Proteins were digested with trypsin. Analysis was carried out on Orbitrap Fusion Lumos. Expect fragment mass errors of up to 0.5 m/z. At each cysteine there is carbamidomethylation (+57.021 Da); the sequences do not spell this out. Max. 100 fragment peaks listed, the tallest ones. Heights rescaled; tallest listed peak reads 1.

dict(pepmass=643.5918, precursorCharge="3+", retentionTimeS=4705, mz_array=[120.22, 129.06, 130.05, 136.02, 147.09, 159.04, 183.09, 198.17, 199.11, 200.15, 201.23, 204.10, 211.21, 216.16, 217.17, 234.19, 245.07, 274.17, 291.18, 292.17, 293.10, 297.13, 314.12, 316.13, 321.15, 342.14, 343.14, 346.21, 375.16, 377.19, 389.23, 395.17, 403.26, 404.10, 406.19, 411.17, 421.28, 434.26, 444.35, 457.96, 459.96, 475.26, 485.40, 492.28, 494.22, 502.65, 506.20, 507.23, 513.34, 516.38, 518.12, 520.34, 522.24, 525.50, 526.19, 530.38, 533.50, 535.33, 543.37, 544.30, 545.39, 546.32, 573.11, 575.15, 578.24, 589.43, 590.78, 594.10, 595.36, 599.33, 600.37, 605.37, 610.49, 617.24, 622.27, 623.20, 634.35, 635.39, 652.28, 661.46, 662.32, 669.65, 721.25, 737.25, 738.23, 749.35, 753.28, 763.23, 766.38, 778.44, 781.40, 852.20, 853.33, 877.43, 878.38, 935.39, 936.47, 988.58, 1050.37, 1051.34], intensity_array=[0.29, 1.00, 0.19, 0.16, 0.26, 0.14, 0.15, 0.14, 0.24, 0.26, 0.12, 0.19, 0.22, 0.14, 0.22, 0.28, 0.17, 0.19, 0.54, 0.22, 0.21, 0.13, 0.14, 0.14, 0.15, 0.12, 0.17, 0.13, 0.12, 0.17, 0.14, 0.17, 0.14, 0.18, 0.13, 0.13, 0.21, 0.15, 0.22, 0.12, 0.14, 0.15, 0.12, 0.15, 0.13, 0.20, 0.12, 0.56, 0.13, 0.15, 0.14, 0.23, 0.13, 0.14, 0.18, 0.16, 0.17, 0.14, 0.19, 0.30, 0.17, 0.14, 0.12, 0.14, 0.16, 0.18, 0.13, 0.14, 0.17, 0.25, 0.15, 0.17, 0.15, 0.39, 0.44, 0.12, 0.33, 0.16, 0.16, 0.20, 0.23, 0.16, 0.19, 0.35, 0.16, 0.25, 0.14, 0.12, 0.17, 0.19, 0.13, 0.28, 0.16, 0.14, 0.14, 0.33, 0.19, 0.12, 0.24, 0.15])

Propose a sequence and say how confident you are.
KYEVNFDT[Phospho]DDDTDSGK
Match confidence: secure, 99%

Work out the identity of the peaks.
immonium F = 120.22 | y1-H2O = 129.06 | immonium Y = 136.02 | y1 = 147.09 | y2 = 204.10 | b3++ = 211.21 | b2-H2O or y3-NH3 = 274.17 | y3 = 291.18 | y4 = 406.19 | b3 = 421.28 | y5 = 507.23 | b4 = 520.34 | b5-NH3 = 617.24 | y6 = 622.27 | y6 isotope = 623.20 | b5 = 634.35 | b5 isotope = 635.39 | y7 = 737.25 | y7 isotope = 738.23 | b6 = 781.40 | b7-H2O = 878.38 | y9-H3PO4 = 935.39 | y9-H3PO4 isotope = 936.47 | y10-H3PO4 = 1050.37 | y10-H3PO4 isotope = 1051.34